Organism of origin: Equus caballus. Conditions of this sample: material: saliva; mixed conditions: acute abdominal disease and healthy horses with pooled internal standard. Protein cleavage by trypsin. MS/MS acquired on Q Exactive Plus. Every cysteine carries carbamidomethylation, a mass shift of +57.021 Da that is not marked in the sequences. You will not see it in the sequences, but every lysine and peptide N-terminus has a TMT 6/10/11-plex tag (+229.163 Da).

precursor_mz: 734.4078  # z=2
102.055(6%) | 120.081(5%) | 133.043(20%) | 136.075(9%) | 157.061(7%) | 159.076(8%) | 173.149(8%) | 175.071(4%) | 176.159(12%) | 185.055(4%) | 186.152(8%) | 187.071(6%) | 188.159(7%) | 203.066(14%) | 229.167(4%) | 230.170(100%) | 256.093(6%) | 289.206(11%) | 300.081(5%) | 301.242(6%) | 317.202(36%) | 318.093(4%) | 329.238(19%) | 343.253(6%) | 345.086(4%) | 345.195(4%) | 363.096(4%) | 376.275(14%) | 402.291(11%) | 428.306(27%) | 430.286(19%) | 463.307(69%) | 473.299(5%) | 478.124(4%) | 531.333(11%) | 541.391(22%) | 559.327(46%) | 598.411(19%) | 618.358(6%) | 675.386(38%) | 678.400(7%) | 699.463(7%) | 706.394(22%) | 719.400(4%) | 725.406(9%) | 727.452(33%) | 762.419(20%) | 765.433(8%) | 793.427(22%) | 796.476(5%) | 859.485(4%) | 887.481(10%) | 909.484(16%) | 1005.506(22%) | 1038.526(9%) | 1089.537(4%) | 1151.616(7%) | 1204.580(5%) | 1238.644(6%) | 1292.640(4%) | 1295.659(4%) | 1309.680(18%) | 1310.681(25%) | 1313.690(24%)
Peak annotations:
y1: 376.28
y2: 463.31
y4: 675.39
y5: 762.42
y6: 909.48
y7: 1038.53
y8: 1151.62
b1: 317.20
b2: 430.29
b3: 559.33
b4: 706.39
b5: 793.43
b7: 1005.51
a1: 289.21
a2: 402.29
a3: 531.33
a4: 678.40
a5: 765.43
p-H2O++: 725.41
DS-CO internal: 175.07
DS-H2O internal: 185.06
DS internal: 203.07
imm. E: 102.06
imm. F: 120.08
intact tag: 230.17
Call: SLEFSPDSK (prob. 99%)
Chemical formula: C60[13C]8H108N12[15N]2O21 | Mass error: -0.8 ppm | Matched intensity: 58% | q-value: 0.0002 | Stretches of unproven order: P6-D7